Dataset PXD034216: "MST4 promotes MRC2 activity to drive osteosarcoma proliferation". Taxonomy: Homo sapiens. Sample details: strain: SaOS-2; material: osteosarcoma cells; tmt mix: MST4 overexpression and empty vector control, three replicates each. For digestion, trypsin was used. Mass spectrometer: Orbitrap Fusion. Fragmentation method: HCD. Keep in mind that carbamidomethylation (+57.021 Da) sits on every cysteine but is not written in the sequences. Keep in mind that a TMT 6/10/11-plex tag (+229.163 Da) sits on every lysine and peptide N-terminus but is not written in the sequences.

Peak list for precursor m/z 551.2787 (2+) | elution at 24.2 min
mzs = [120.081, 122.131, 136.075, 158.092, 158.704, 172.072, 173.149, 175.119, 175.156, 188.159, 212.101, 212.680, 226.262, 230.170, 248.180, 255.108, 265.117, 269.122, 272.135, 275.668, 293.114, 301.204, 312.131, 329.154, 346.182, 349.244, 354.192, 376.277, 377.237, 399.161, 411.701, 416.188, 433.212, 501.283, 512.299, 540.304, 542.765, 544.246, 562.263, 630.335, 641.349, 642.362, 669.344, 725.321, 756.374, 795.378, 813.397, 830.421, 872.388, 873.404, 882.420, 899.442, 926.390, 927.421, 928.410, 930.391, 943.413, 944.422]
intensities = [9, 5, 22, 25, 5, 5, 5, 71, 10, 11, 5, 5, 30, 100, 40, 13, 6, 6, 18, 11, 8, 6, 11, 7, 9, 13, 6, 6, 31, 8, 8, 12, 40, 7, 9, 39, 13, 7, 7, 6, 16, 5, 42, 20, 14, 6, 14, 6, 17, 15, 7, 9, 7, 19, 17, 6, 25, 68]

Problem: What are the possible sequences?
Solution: FYESGNR
Estimated probability: 99%

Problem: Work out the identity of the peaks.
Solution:
m/z 120.081: imm F
m/z 136.075: imm Y
m/z 158.092: y1-NH3+
m/z 172.072: internal-GN
m/z 175.119: y1+
m/z 230.170: tag ion
m/z 265.117: internal-YE-CO
m/z 272.135: y2-NH3+
m/z 293.114: internal-YE
m/z 329.154: y3-NH3+
m/z 346.182: y3+
m/z 349.244: a1+
m/z 377.237: b1+
m/z 416.188: y4-NH3+
m/z 433.212: y4+
m/z 540.304: b2+
m/z 542.765: precursor-NH3++
m/z 544.246: y5-H2O+
m/z 562.263: y5+
m/z 641.349: a3+
m/z 669.344: b3+
m/z 725.321: y6+
m/z 756.374: b4+
m/z 795.378: b5-H2O+
m/z 813.397: b5+

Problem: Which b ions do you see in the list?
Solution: b1, b2, b3, b4 and b5.

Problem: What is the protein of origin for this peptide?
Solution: Acyl-coenzyme A thioesterase MBLAC2 (MBLAC2, Q68D91), residues 23 to 29.